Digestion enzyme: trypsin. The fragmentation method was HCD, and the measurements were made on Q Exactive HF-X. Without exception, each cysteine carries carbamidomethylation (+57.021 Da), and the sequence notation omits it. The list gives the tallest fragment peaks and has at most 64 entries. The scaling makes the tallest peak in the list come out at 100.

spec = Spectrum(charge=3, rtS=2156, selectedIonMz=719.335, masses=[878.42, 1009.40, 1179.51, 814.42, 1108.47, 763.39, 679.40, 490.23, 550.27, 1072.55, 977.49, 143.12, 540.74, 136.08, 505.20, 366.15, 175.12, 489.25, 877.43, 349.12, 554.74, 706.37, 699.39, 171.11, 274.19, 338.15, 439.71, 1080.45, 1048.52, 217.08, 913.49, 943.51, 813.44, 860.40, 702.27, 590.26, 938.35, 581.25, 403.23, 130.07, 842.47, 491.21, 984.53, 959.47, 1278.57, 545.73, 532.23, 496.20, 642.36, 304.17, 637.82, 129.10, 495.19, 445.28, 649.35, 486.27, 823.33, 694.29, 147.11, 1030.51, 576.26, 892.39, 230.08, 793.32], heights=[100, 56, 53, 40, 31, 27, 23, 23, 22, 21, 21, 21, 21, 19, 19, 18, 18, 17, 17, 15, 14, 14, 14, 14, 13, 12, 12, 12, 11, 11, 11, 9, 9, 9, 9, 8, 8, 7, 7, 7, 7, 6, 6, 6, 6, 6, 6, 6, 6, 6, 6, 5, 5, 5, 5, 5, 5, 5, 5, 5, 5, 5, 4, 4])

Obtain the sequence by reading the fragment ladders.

The precursor ion at m/z 719.335 carries charge 3+, so its neutral mass is 2154.983 Da.

Beginning at water plus a proton (19.018), read the y ions from the C-terminus:
y1 175.12: +156.10 = R
y2 274.19: +99.07 = V
y3 403.23: +129.04 = E
y4 550.27: +147.04 = M(+15.99)
y5 649.35: +99.08 = V
y6 706.37: +57.02 = G
y7 763.39: +57.02 = G
y8 878.42: +115.03 = tentatively D
y9 977.49: +99.07 = V
y10 1048.52: +71.03 = A
Intact peptide (MH+) less the final y ion: 1107.47 = a stretch that the mass alone does not identify

The b-ion series, read from the N-terminus, with a start of 1.007 (one proton):
b2 217.08: +216.07 = tentatively D + T, or E + S, order unknown
b? 694.29: +477.21 = a stretch that the mass alone does not identify
b? 823.33: +129.04 = E
b? 1009.40: +186.07 = tentatively W, or A + D, or E + G, order unknown
b? 1108.47: +99.07 = V
b? 1179.51: +71.04 = A
b? 1278.57: +99.06 = V

Combined: [216.07 Da][477.21 Da]E[186.07 Da]VAV[115.03 Da]GGVM[Oxidation]EVR. These steps give only the mass of each gap.

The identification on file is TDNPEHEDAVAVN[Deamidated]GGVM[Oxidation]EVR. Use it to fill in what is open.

TD weighs 216.075, for the gap of 216.07.
NPEH weighs 477.197, for the gap of 477.21.
DA weighs 186.064, for the gap of 186.07.
N[Deamidated] weighs 115.027, for the gap of 115.03.
Peptide mass: 2154.949 Da (calculated).

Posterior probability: 98%
Ion assignments: y(8) = 878.42, b(9) = 1009.40, b(11) = 1179.51, y(8)-CH4SO = 814.42, b(10) = 1108.47, y(7) = 763.39, y(4) = 550.27, y(9) = 977.49, int. AV-CO = 143.12, b(9)^2 = 505.20, y(1) = 175.12, y(9)^2 = 489.25, b(10)^2 = 554.74, y(6) = 706.37, y(7)-CH4SO = 699.39, int. AV = 171.11, y(2) = 274.19, y(8)^2 = 439.71, y(10) = 1048.52, b(2) = 217.08, y(9)-CH4SO = 913.49, y(8)-H2O = 860.40, b(11)^2 = 590.26, b(11)-H2O^2 = 581.25, y(3) = 403.23, y(10)-CH4SO = 984.53, y(9)-H2O = 959.47, b(12) = 1278.57, b(10)-H2O^2 = 545.73, b(9)-H2O^2 = 496.20, y(6)-CH4SO = 642.36, y(5) = 649.35, y(4)-CH4SO = 486.27, b(7) = 823.33, b(6) = 694.29, y(10)-H2O = 1030.51, int. DN = 230.08